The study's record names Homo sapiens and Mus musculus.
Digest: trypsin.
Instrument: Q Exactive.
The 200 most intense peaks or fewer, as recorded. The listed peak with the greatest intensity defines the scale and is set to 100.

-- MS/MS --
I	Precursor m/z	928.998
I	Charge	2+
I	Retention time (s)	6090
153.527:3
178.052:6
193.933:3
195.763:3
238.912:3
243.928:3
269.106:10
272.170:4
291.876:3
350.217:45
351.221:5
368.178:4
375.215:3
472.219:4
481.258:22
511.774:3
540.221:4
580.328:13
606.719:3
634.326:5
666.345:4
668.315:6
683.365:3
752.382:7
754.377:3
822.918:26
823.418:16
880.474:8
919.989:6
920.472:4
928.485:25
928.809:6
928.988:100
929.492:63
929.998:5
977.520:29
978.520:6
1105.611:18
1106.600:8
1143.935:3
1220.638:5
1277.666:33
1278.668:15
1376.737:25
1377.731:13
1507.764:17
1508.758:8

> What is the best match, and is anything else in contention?
  VLHMVGDKPVFSFQPR (99%)

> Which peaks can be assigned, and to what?
precursor++ = 928.99, precursor++ M+1 = 929.49, b3 = 350.22, y11 = 1277.67, b9 = 977.52, y14++ = 822.92, y12 = 1376.74, b4 = 481.26, y9 = 1105.61, y13 = 1507.76, y14++ M+1 = 823.42, y11 M+1 = 1278.67, y12 M+1 = 1377.73, b5 = 580.33, int. HM = 269.11, b8 = 880.47, y13 M+1 = 1508.76, b7 = 752.38, b9 M+1 = 978.52, precursor-H2O++ = 919.99, b3 M+1 = 351.22, y5 = 634.33, precursor++ M+2 = 930.00, y10 = 1220.64, y2 = 272.17, precursor-NH3++ = 920.47, y13++ = 754.38

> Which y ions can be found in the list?
y2, y5, y9, y10, y11, y12, y13 and y14.

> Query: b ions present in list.
b3, b4, b5, b7, b8 and b9.

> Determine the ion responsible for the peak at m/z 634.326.
m/z 634.326 = y5; the last 5 residues (SFQPR), charge 1+.

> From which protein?
Serine--tRNA ligase, mitochondrial (SARS2, Q9NP81, Homo sapiens), residues 188 to 203.